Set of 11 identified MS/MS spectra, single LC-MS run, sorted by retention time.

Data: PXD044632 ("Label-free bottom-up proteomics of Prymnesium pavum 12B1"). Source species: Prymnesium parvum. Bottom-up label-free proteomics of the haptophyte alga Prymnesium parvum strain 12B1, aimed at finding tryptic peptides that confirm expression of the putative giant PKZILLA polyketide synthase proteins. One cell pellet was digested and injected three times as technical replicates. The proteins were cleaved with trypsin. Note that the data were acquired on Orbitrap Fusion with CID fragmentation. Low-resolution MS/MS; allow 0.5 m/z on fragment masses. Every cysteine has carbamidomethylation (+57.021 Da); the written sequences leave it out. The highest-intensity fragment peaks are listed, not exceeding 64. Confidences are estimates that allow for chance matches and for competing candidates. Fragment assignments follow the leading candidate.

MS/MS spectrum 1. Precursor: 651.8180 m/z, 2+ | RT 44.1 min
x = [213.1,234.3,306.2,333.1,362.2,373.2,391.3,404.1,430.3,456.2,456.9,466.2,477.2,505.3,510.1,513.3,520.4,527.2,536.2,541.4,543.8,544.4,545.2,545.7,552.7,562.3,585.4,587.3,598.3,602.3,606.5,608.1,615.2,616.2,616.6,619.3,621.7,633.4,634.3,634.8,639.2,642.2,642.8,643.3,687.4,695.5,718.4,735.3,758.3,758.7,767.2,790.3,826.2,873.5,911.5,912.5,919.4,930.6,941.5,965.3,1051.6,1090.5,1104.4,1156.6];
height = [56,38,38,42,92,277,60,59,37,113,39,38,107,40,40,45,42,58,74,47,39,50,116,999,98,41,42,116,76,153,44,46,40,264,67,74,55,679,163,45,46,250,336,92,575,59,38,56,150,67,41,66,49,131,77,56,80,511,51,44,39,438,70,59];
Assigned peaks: [(362.2, "y3 +SQK"), (477.2, "y4 +D"), (687.4, "y6 +PL"), (758.3, "y7 +A"), (873.5, "y8 +D"), (930.6, "y9 +G"), (1090.5, "y10 +C"), (545.7, "y10²⁺"), (602.3, "y11²⁺ +L"), (213.1, "b2 +VL"), (373.2, "b3 +C"), (430.3, "b4 +G"), (545.2, "b5 +D"), (616.2, "b6 +A"), (941.5, "b9 +PLD"), (1156.6, "b11 +SQ"), (527.2, "b5-H2O"), (598.3, "b6-H2O"), (695.5, "b7-H2O"), (642.8, "p-H2O²⁺")]
Proposed sequence: VLCGDAPLDSQK
Confidence in the match: very high, 99%

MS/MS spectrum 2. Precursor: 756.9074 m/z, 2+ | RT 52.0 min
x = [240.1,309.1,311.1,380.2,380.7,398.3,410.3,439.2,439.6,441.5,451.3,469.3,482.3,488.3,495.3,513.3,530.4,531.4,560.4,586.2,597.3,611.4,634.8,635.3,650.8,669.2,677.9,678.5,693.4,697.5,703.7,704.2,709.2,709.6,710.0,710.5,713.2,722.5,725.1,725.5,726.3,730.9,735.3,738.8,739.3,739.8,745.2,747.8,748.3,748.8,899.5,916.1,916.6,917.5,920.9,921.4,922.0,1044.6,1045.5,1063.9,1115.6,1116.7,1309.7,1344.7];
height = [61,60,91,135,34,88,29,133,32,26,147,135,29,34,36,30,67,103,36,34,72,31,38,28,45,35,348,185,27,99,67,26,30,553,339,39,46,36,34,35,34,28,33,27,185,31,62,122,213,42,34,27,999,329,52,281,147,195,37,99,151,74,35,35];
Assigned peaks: [(488.3, "y5"), (635.3, "y6 +F"), (722.5, "y7 +S"), (410.3, "y8²⁺ +P"), (916.6, "y9 +P"), (1044.6, "y10 +K"), (1115.6, "y11 +A"), (677.9, "y14²⁺ +PAA"), (398.3, "b5"), (469.3, "b6 +A"), (597.3, "b7 +K"), (1309.7, "b14"), (899.5, "y9-NH3"), (309.1, "b4-H2O"), (380.2, "b5-H2O"), (451.3, "b6-H2O"), (747.8, "p-H2O²⁺"), (917.5, "y9 13C"), (1045.5, "y10 13C"), (1116.7, "y11 13C")]
Proposed sequence: SAPAAAKPPSFGLNGK
Confidence in the match: very high, 99%

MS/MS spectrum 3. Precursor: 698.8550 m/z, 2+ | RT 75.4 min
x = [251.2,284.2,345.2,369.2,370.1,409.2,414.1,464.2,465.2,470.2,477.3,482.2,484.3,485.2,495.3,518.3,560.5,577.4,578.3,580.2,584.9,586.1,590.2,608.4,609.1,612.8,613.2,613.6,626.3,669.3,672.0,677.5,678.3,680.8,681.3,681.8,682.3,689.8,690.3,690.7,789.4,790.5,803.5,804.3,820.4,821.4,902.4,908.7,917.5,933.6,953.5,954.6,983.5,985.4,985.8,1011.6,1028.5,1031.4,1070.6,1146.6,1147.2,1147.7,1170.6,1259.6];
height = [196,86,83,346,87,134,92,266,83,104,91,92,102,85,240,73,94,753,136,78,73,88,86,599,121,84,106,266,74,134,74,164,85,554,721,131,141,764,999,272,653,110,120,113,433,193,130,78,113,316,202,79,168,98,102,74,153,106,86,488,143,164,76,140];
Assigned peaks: [(464.2, "y4"), (577.4, "y5 +L"), (789.4, "y7 +PD"), (902.4, "y8 +I"), (1146.6, "y10 +DE"), (1259.6, "y11 +L"), (251.2, "b2 +HL"), (495.3, "b4 +DE"), (608.4, "b5 +I"), (820.4, "b7 +PD"), (933.6, "b8 +L"), (477.3, "b4-H2O"), (580.2, "a5"), (690.3, "p-H2O²⁺"), (465.2, "y4 13C"), (578.3, "y5 13C"), (790.5, "y7 13C"), (821.4, "b7 13C")]
Proposed sequence: HLDEIPDLPYGK
Confidence in the match: very high, 99%

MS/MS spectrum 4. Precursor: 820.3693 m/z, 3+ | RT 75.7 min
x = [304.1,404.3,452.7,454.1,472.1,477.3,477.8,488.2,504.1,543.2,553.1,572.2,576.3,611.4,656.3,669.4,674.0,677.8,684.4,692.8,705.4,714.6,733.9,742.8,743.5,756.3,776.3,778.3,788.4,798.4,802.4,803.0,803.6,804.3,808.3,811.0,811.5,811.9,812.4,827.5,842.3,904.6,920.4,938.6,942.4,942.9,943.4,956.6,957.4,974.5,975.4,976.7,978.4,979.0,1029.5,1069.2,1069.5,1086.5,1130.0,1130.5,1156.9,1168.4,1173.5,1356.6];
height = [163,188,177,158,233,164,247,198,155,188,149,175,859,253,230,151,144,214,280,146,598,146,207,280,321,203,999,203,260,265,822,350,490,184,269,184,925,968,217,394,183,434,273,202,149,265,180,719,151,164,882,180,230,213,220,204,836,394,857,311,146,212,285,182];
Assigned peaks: [(404.3, "y3 +QEK"), (576.3, "y5 +GD"), (705.4, "y6 +E"), (776.3, "y7 +A"), (904.6, "y8 +Q"), (452.7, "y8²⁺"), (975.4, "y9 +A"), (743.5, "y13²⁺"), (811.9, "y14²⁺ +H"), (943.4, "y16²⁺ +FD"), (978.4, "y17²⁺ +A"), (1086.5, "y19²⁺ +SE"), (1130.0, "y20²⁺ +S"), (1173.5, "y21²⁺ +S"), (504.1, "b5"), (974.5, "b9"), (1356.6, "b12 +PWV"), (742.8, "b13²⁺ +Q"), (778.3, "b14²⁺ +A"), (842.3, "b15²⁺ +Q"), (942.4, "b17²⁺ +AE"), (1156.9, "b21²⁺"), (733.9, "b13-H2O²⁺"), (488.2, "y9²⁺ or b9²⁺")]
Proposed sequence: LSSSEAFDHPWVQAQAEGDQEK
Confidence in the match: very high, 99%

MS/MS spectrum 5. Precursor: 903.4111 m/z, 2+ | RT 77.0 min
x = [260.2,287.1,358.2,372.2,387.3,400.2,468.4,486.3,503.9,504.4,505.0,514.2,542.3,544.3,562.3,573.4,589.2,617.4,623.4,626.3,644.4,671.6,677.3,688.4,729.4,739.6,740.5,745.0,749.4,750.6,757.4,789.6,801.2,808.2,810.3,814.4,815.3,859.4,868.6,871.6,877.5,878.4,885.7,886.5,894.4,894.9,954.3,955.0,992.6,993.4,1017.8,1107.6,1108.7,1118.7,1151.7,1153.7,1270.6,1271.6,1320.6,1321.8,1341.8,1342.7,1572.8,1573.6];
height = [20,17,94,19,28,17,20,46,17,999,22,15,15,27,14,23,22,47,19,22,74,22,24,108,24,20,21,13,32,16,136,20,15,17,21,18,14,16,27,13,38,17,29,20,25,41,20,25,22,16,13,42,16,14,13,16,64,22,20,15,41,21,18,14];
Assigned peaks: [(677.3, "y6"), (877.5, "y8 +SI"), (992.6, "y9 +D"), (1107.6, "y10 +D"), (1270.6, "y11 +Y"), (1341.8, "y12 +A"), (671.6, "y12²⁺"), (810.3, "y14²⁺ +MF"), (544.3, "y5-H2O"), (894.4, "p-H2O²⁺"), (878.4, "y8 13C"), (993.4, "y9 13C"), (1108.7, "y10 13C"), (1271.6, "y11 13C"), (1342.7, "y12 13C")]
Proposed sequence: ADMFAYDDSIDKTVSK
Confidence in the match: high, 90%

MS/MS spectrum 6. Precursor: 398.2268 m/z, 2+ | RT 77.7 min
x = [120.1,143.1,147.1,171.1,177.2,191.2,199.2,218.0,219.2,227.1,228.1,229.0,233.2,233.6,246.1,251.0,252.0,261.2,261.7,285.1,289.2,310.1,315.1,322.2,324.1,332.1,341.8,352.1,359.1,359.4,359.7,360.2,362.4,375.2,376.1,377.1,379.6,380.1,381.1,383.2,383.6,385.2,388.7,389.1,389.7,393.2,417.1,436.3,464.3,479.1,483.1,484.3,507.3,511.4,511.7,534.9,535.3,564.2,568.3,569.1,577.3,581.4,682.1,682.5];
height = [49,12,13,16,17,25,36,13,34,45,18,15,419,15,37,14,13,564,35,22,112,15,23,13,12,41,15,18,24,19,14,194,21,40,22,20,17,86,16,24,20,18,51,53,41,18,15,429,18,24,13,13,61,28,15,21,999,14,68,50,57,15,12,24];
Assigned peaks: [(289.2, "y3 +GGR"), (436.3, "y4 +F"), (535.3, "y5 +V"), (682.5, "y6 +F"), (261.2, "b2 +LF"), (360.2, "b3 +V"), (507.3, "b4 +F"), (233.2, "a2"), (120.1, "F immonium")]
Proposed sequence: LFVFGGR
Confidence in the match: very high, 98%

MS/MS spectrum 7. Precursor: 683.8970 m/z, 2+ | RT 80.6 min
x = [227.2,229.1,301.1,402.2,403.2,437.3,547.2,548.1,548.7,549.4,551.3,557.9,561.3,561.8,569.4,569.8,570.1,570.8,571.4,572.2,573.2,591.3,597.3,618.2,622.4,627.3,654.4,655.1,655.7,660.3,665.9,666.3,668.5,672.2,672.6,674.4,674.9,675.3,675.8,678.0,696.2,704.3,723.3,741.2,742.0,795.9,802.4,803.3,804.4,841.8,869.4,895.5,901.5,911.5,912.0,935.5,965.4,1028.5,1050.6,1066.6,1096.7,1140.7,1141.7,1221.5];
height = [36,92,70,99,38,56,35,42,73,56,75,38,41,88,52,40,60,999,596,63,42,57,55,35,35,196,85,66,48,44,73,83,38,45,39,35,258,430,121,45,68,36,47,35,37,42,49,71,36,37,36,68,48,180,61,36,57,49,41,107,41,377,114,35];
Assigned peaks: [(301.1, "y3 +PGK"), (402.2, "y4 +T"), (1140.7, "y12"), (570.8, "y12²⁺"), (627.3, "y13²⁺ +I"), (227.2, "b2 +II"), (696.2, "b7"), (965.4, "b10 +VIG"), (1066.6, "b11 +T"), (654.4, "y7-NH3"), (911.5, "y10-NH3"), (561.8, "y12-H2O²⁺"), (675.3, "p-H2O²⁺"), (403.2, "y4 13C"), (1141.7, "y12 13C")]
Proposed sequence: IIPDGSLVIGTPGK
Confidence in the match: high, 90%

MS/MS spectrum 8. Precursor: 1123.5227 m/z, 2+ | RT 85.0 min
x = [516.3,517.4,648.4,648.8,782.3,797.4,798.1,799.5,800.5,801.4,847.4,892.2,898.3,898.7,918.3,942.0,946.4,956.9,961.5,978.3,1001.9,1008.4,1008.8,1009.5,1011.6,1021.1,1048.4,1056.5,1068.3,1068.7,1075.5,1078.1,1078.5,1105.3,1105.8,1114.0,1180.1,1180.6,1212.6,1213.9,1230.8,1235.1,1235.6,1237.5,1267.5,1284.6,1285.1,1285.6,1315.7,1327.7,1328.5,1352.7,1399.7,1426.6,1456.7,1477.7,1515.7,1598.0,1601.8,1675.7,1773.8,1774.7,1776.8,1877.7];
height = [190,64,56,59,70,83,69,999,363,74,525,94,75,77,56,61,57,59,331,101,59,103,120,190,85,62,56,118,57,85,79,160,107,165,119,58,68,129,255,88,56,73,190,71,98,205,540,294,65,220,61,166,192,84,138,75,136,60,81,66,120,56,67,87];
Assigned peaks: [(847.4, "y8"), (961.5, "y9 +N"), (1237.5, "y11 +IY"), (1352.7, "y12 +D"), (1515.7, "y13 +Y"), (1675.7, "y14 +C"), (1776.8, "y15 +T"), (1877.7, "y16 +T"), (1009.5, "b9"), (1285.6, "b11 +IY"), (1399.7, "b12 +N")]
Proposed sequence: ILAATTCYDIYNPSGECVAK
Confidence in the match: high, 90%

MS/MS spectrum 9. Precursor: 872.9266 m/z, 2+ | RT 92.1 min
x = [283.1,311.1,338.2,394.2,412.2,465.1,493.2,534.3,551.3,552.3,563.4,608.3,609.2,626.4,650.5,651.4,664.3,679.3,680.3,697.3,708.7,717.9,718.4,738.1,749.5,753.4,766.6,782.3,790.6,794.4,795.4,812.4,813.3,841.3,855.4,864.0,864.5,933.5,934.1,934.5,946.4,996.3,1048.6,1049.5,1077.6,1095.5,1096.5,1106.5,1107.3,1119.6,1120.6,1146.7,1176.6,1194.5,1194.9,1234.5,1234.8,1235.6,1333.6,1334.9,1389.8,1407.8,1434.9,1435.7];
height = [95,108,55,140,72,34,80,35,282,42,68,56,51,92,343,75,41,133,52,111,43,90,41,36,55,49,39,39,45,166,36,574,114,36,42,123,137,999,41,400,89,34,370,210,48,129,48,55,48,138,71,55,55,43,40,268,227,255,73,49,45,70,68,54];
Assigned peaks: [(338.2, "y2 +YR"), (551.3, "y4 +NV"), (650.5, "y5 +V"), (749.5, "y6 +V"), (933.5, "y8 +PS"), (1048.6, "y9 +D"), (1119.6, "y10 +A"), (1234.5, "y11 +D"), (1333.6, "y12 +V"), (1434.9, "y13 +T"), (717.9, "y13²⁺"), (311.1, "b2 +YF"), (412.2, "b3 +T"), (626.4, "b5 +VD"), (697.3, "b6 +A"), (812.4, "b7 +D"), (996.3, "b9 +PS"), (1095.5, "b10 +V"), (1194.5, "b11 +V"), (1407.8, "b13 +NV"), (534.3, "y4-NH3"), (394.2, "b3-H2O"), (493.2, "b4-H2O"), (608.3, "b5-H2O"), (679.3, "b6-H2O"), (794.4, "b7-H2O"), (1077.6, "b10-H2O"), (1176.6, "b11-H2O"), (1389.8, "b13-H2O"), (283.1, "a2"), (864.0, "p-H2O²⁺"), (552.3, "y4 13C"), (651.4, "y5 13C"), (795.4, "b7-H2O 13C"), (813.3, "b7 13C"), (1049.5, "y9 13C"), (1096.5, "b10 13C"), (1120.6, "y10 13C"), (1435.7, "y13 13C")]
Proposed sequence: YFTVDADPSVVNVYR
Confidence in the match: very high, 99%

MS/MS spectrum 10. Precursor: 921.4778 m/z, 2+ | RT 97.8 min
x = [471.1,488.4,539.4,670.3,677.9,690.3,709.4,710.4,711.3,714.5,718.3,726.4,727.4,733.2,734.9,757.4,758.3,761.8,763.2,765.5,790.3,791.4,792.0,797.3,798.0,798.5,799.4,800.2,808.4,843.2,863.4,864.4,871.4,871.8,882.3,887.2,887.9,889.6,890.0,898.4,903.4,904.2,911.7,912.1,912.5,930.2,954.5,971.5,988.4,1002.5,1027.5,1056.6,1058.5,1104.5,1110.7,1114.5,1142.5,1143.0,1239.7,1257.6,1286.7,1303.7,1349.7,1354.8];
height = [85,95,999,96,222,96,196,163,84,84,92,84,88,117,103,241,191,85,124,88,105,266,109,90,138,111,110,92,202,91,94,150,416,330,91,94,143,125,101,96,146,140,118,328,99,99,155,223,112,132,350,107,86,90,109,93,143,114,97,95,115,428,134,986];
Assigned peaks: [(539.4, "y5"), (670.3, "y6 +M"), (871.4, "y8 +SN"), (1027.5, "y10 +GV"), (1257.6, "y12 +ET"), (1354.8, "y13 +P"), (677.9, "y13²⁺"), (734.9, "y14²⁺ +N"), (488.4, "b4"), (714.5, "b6 +PE"), (971.5, "b9 +TGV"), (1058.5, "b10 +S"), (1303.7, "b12 +NM"), (471.1, "b4-NH3"), (797.3, "b7-H2O"), (798.5, "b7-NH3"), (954.5, "b9-NH3"), (1286.7, "b12-NH3"), (912.1, "p-H2O²⁺")]
Proposed sequence: IIFNPETGVSNMPGPLR
Confidence in the match: very high, 99%

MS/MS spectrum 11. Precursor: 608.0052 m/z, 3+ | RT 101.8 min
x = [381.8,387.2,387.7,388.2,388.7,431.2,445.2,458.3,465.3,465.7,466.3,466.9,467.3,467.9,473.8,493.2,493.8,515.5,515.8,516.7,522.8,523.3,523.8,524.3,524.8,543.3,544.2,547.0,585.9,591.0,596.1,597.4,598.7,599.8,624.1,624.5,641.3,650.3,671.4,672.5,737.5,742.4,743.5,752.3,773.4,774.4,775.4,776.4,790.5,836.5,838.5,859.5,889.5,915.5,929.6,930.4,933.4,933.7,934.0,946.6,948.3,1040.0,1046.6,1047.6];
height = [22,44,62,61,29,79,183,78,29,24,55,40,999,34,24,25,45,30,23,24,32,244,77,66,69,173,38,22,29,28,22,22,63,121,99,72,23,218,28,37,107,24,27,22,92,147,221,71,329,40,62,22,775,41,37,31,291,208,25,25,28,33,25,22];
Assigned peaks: [(466.3, "y4"), (523.3, "y5 +G"), (624.1, "y6 +T"), (737.5, "y7 +L"), (836.5, "y8 +V"), (933.4, "y9 +P"), (467.3, "y9²⁺"), (790.5, "b8"), (889.5, "b9 +V"), (445.2, "b9²⁺"), (543.3, "b11²⁺ +PV"), (599.8, "b12²⁺ +L"), (650.3, "b13²⁺ +T"), (773.4, "b8-NH3")]
Proposed sequence: KGTLAGDFVPVLTGTAFK
Confidence in the match: high, 90%